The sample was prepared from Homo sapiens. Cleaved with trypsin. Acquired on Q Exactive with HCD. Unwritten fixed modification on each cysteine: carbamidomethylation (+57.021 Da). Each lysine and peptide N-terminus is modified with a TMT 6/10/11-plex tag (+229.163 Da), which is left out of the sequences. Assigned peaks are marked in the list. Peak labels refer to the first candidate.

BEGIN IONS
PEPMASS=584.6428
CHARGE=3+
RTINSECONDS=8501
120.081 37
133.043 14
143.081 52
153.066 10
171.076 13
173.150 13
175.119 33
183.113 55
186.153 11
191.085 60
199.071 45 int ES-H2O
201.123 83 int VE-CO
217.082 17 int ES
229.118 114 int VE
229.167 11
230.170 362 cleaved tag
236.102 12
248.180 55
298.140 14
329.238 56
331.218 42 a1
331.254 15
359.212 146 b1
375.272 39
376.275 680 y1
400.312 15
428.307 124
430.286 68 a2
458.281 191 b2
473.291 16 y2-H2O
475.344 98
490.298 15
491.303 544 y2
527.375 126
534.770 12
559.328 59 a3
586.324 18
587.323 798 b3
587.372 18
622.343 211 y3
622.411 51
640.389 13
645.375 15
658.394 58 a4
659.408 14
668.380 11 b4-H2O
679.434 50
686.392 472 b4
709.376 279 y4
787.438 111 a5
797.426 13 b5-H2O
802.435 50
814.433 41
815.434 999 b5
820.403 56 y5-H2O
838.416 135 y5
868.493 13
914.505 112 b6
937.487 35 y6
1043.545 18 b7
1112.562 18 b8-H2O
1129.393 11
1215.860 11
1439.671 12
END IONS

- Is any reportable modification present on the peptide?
  No modification to report.

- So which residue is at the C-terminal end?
  The residue is lysine (K).

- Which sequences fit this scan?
  EVEVEVESMDK
Confidence: very strong, 99%
Close rivals: none
Probably mixed in: VVVCDNGTGFVK, charge 3, m/z 585.00; its peaks: b2 428.307, y2 475.344, b3 527.375, y3 622.411, y4 679.434, b5 802.435